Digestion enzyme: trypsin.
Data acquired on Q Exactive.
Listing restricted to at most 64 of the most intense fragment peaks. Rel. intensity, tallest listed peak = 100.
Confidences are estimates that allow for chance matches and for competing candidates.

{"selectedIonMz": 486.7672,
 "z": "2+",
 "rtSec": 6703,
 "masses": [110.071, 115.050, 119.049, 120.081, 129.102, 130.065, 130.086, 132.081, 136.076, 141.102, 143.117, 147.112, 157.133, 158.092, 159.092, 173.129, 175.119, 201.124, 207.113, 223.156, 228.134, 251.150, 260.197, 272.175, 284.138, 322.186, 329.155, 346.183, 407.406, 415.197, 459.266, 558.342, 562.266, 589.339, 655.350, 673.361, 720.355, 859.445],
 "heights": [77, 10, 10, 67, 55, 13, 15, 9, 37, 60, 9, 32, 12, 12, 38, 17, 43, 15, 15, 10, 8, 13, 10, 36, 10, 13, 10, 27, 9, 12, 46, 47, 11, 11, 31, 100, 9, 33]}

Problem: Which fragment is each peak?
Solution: 175.119 is y1 +R, 346.183 is y4 +GGG, 459.266 is y5 +I, 673.361 is y7 +DV, 859.445 is y8 +W, 415.197 is b3 +IWD, 158.092 is y1-NH3, 329.155 is y4-NH3, 655.350 is y7-H2O, 272.175 is a2, 115.050 is int(GG), 228.134 is int(IGG), 159.092 is Imm-W

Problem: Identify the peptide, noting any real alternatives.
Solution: IWDVIGGGR
Certainty: confident